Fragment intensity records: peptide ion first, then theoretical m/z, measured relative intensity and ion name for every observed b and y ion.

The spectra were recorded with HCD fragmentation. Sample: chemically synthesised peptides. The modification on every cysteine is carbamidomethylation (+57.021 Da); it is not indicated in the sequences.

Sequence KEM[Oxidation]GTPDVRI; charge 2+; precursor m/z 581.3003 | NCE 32
258.14 40 b2 / 288.20 30 y2 / 387.27 999 y3 / 405.18 30 b3 / 515.75 50 b9++ / 517.25 10 y9++
563.25 60 b5 / 599.35 220 y5 / 700.40 30 y6 / 757.42 130 y7 / 775.33 360 b7 / 904.46 120 y8
1033.50 110 y9

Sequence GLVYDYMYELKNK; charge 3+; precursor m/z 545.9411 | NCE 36
147.11 158 y1 / 171.11 683 b2 / 261.16 631 y2 / 270.18 158 b3 / 389.25 447 y3 / 397.72 53 y6++
463.24 105 y7++ / 502.33 500 y4 / 544.78 210 y8++ / 602.29 184 y9++ / 631.38 368 y5 / 683.82 184 y10++
794.44 999 y6 / 925.48 579 y7 / 1088.54 289 y8 / 1203.57 394 y9

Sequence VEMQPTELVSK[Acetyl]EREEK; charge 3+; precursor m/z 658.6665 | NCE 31
147.11 50 y1 / 229.12 460 b2 / 276.16 30 y2 / 360.16 50 b3 / 474.24 20 y7++ / 523.78 20 y8++
561.30 40 y4 / 580.32 40 y9++ / 644.84 40 y10++ / 690.34 40 y5 / 695.36 70 y11++ / 743.89 999 y12++
807.92 50 y13++ / 860.45 50 y6 / 873.44 180 y14++ / 937.96 70 y15++ / 947.48 250 y7 / 1046.55 150 y8
1159.63 80 y9 / 1288.67 40 y10 / 1389.72 40 y11 / 1486.77 110 y12

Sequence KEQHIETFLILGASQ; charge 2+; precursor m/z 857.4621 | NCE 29
147.08 999 y1 / 234.11 749 y2 / 305.15 90 y3 / 362.17 180 y4 / 475.25 330 y5 / 507.26 150 b8++
523.26 90 b4 / 563.80 749 b9++ / 588.34 100 y6 / 620.34 589 b10++ / 636.35 130 b5 / 676.88 210 b11++
705.39 260 b12++ / 740.91 170 b13++ / 765.39 80 b6 / 784.43 210 b14++ / 866.44 80 b7 / 1013.51 170 b8
1126.59 420 b9 / 1239.67 450 b10 / 1352.76 200 b11 / 1409.78 80 b12